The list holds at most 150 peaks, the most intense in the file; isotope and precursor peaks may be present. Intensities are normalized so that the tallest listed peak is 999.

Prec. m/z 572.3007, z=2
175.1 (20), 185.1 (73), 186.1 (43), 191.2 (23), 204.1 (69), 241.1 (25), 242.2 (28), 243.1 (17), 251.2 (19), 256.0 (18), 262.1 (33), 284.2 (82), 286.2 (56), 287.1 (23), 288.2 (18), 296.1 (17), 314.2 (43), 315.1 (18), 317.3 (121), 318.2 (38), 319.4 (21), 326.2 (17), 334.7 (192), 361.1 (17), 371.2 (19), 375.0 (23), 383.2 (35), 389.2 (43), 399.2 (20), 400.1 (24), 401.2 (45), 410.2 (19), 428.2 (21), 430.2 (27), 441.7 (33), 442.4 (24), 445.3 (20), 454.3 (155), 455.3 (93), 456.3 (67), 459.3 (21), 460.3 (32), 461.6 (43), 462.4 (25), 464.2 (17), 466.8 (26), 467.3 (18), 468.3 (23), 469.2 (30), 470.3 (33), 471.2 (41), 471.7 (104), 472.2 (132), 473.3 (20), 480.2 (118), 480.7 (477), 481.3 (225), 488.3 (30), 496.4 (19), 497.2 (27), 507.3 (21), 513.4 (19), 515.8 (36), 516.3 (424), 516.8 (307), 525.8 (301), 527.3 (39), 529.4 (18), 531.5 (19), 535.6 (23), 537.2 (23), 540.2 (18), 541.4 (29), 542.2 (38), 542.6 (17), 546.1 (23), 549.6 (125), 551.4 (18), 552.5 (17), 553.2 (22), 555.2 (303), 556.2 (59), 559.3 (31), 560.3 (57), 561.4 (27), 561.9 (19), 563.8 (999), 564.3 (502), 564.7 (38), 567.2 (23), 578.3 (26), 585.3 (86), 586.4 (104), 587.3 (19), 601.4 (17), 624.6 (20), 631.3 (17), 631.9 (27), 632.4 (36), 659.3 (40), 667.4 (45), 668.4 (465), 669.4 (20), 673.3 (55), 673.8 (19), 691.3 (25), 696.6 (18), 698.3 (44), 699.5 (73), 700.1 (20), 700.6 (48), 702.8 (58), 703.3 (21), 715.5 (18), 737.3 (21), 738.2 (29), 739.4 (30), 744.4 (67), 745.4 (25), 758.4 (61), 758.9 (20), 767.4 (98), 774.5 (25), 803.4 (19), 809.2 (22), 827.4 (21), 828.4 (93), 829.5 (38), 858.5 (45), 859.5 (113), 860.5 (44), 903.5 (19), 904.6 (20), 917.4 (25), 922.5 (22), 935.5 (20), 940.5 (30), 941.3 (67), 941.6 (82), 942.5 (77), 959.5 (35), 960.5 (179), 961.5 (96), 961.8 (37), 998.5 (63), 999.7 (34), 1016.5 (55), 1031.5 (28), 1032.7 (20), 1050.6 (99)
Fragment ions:
- y2, 204.1
- y3, 317.3
- y4, 454.3
- y5, 585.3
- y7, 858.5
- y8, 959.5
- y8(2+), 480.2
- b2, 185.1
- b3, 286.2
- b5, 559.3
- b7, 827.4
- b8, 940.5
- y8-H2O, 941.6
- b4-H2O, 428.2
- b5-H2O, 541.4
- b8-H2O, 922.5
- p-H2O(2+), 563.8
Assignment: LATC(cam)LMHLGK [firm, 99%]
PTMs: carbamidomethylation on C4 | Calculated mass: 1142.5940 Da | From protein: Clathrin heavy chain (AB1Y20_005212, A0AB34J4Q6) | Residues: 628-637 | Observed mass: 1142.587 Da | Residues the ladder does not order: L1-A2, C4-L5, G9-K10

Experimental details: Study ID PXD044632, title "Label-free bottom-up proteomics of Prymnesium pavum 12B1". The sample under study is from Prymnesium parvum. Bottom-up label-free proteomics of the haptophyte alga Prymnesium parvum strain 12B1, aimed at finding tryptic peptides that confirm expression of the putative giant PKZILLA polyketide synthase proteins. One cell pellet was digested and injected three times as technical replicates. Protease: trypsin. MS instrument: Orbitrap Fusion | fragmentation: CID. MS2 resolution: low (0.5 m/z tolerance).